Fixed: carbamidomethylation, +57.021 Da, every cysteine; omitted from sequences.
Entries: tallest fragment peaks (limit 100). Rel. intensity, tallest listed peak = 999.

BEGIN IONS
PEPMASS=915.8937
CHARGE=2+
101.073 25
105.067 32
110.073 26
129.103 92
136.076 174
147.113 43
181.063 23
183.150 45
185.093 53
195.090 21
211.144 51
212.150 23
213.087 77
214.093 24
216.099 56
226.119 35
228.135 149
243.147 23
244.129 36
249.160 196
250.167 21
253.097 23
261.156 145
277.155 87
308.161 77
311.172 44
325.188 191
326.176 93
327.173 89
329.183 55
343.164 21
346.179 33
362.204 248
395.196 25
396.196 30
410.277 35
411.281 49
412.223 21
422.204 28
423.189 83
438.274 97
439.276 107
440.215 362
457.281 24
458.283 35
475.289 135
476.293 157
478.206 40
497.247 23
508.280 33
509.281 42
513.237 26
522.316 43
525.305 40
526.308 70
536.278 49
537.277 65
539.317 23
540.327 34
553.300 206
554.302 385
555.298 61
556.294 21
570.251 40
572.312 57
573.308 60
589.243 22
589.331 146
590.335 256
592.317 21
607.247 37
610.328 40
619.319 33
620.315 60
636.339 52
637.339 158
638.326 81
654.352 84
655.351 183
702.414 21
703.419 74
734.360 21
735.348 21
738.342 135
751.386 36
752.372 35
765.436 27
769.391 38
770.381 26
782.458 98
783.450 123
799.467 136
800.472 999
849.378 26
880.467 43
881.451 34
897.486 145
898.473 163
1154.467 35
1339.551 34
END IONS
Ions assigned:
ion	m/z
y4	513.237
y5 +G	570.251
y7 +PA	738.342
y11	1154.467
y14 +GGA	1339.551
b2 +LY	277.155
b8	734.360
b9 +D	849.378
b3-H2O	346.179
a2	249.160
imm(Q)	101.073
imm(H)	110.073
imm(Y)	136.076
Leading candidate: LYSQGGAGDDEPAGHDEL (prob. 0.90)
Backbone bonds with an ion: 8 of 17 | Precursor neutral mass: 1829.773 Da | Residues whose order the peaks leave open: L1-Y2, S3-Q4, G5-A7, D10-E11, P12-A13, H15-L18

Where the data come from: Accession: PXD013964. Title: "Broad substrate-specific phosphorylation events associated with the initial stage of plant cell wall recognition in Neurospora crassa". Organism(s): Neurospora crassa. Sample details: strain: FGSC 2489; genotype: wild type; medium: Vogel's salts, pre-grown on 2% sucrose; treatment: D-xylose; dose: 2 mM; time: 2 minute. The digesting enzyme was trypsin. Mass spectrometer used: Q Exactive.